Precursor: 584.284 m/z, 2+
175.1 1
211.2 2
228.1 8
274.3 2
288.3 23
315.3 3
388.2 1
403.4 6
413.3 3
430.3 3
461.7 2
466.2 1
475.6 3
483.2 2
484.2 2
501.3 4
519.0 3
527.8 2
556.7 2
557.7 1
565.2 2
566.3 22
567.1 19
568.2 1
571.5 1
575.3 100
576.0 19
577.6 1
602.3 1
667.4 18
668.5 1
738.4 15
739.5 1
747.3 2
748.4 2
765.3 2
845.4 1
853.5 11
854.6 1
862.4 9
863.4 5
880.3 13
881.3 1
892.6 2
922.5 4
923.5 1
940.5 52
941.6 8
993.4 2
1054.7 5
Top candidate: INSDATYDLR 0.99
Chemical formula: C49H78N14O19
Calculated mass: 1166.5568 Da
Backbone bonds with an ion: 9 of 9
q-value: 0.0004
From protein: Copper resistance protein NlpE (DW011_25635, A0A0P0F3A9)
Position in protein: 67-76
Taxon: Bacteroides thetaiotaomicron
Neutral mass: 1166.553 Da
Peak annotations:
175.1 1 unknown
211.2 2 unknown
228.1 8 b2
274.3 2 unknown
288.3 23 y2
315.3 3 b3
388.2 1 unknown
403.4 6 y3
413.3 3 b4-NH3
430.3 3 b4
461.7 2 unknown
466.2 1 unknown
475.6 3 unknown
483.2 2 b5-H2O
484.2 2 unknown
501.3 4 b5
519.0 3 y9-H2O 2+
527.8 2 y9 2+
556.7 2 unknown
557.7 1 unknown
565.2 2 unknown
566.3 22 y4
567.1 19 unknown
568.2 1 unknown
571.5 1 unknown
575.3 100 p-H2O 2+
576.0 19 unknown
577.6 1 unknown
602.3 1 unknown
667.4 18 y5
668.5 1 y5 13C
738.4 15 y6
739.5 1 y6 13C
747.3 2 unknown
748.4 2 unknown
765.3 2 unknown
845.4 1 unknown
853.5 11 y7
854.6 1 y7 13C
862.4 9 b8-H2O
863.4 5 unknown
880.3 13 b8
881.3 1 b8 13C
892.6 2 unknown
922.5 4 y8-H2O
923.5 1 unknown
940.5 52 y8
941.6 8 y8 13C
993.4 2 b9
1054.7 5 y9

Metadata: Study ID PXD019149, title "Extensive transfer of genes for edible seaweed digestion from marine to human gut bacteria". The specimen is from Bacteroides thetaiotaomicron. Experimental condition: strain: 3731. Proteins were digested with trypsin. Instrument: LTQ Orbitrap Classic; fragmentation: CID. MS2 resolution: low (0.5 m/z tolerance).